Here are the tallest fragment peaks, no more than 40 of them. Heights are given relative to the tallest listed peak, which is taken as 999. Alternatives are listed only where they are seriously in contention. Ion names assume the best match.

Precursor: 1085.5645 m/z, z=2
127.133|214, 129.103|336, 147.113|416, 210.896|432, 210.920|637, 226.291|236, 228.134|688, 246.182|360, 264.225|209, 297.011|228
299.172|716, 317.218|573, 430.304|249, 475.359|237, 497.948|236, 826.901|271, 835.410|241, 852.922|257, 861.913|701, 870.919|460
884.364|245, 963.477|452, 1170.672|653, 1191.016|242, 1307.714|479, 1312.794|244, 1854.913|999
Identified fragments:
  147.113 y1 +K
  246.182 y2 +V
  317.218 y3 +A
  430.304 y4 +L
  1170.672 y11
  1307.714 y12 +H
  228.134 b2 +LN
  299.172 b3 +A
  835.410 b15^2
  870.919 b16^2 +A
  129.103 y1-H2O
  1854.913 y17-NH3
  963.477 y18-NH3^2
  826.901 b15-NH3^2
  861.913 b16-H2O^2
Top hit: LNAMYQAAHHQFVASALAVK
Confidence: probable, 90%
Alternative assignments: none in contention
Modifications: none | Monoisotopic mass: 2169.1153 Da | Share of listed intensity explained: 69% | Backbone bonds with an ion: 9 of 19 | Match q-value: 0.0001 | Species: Bacillus subtilis | Measured neutral mass: 2169.114 Da | Residues the ladder does not order: L1-N2, M4-A8, H10-S15

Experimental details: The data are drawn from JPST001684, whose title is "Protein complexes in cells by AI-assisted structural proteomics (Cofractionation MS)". The sample was prepared from Bacillus subtilis subsp. subtilis str. 168. Conditions of this sample: strain: 168. Cleavage enzyme: trypsin. The experiment used Q Exactive as its mass spectrometer.